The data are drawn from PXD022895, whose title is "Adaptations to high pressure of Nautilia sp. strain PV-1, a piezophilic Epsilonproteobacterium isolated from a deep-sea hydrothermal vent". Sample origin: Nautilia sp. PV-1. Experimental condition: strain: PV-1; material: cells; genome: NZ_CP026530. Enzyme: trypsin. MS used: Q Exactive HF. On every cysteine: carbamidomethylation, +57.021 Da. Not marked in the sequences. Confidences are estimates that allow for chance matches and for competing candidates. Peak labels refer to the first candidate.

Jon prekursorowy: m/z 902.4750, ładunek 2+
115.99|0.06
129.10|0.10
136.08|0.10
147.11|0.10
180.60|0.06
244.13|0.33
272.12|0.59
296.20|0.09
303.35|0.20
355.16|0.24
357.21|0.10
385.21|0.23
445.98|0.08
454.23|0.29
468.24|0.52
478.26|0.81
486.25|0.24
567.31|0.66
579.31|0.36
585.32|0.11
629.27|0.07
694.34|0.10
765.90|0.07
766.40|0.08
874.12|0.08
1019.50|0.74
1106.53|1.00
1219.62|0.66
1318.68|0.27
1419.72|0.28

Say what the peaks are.
y1	147.11
y4	478.26
y5	579.31
y6	694.34
y9	1019.50
y10	1106.53
y11	1219.62
y12	1318.68
y13	1419.72
b3	272.12
b4	385.21
b5	486.25
b6	585.32
y1-H2O	129.10
b5-H2O	468.24
b6-H2O	567.31
a3	244.13
a4	357.21
Imm-Y	136.08

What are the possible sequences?
N(+0.98)GVLTVISPIDDTPAYK - 0.98